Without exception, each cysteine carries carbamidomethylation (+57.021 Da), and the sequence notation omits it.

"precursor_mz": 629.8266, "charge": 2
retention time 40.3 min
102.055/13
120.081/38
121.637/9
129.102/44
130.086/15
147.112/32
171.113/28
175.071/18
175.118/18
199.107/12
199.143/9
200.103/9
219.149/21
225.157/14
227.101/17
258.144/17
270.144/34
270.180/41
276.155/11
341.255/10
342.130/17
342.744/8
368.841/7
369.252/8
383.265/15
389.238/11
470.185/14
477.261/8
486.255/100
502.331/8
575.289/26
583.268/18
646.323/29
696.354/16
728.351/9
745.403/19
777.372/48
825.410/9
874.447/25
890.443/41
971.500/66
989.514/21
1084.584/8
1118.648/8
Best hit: SSLPEDQLIEK
Confidence in the match: good, 90%
Next best: none
Modified residues: none | Calculated monoisotopic mass: 1257.6452 Da | Explained intensity: 50% | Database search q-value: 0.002 | Protein match: Phosphoglycerate dehydrogenase (ASPBRDRAFT_184765, A0A1L9UB71) | Protein positions: 93-103 | Order not shown by the fragments: D6-L8
Annotation: {"E immonium": 102.055, "y1-H2O": 129.102, "y1-NH3": 130.086, "y1": 147.112, "b2": 175.071, "y2-H2O": 258.144, "b3-H2O": 270.144, "y2": 276.155, "internal-PED": 342.130, "y3": 389.238, "internal-PEDQ": 470.185, "y8++": 486.255, "internal-PEDQL": 583.268, "internal-PEDQLI": 696.354, "y6": 745.403, "y7": 874.447, "y8": 971.500, "y9": 1084.584}

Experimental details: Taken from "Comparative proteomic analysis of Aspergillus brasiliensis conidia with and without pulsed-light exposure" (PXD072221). The sample analysed here came from Aspergillus brasiliensis CBS 101740. Experimental condition: strain: CBS 101740; material: conidia; treatment: untreated control; dose: 0 J/cm2. The digesting enzyme was trypsin. For these measurements the instrument was Q Exactive HF.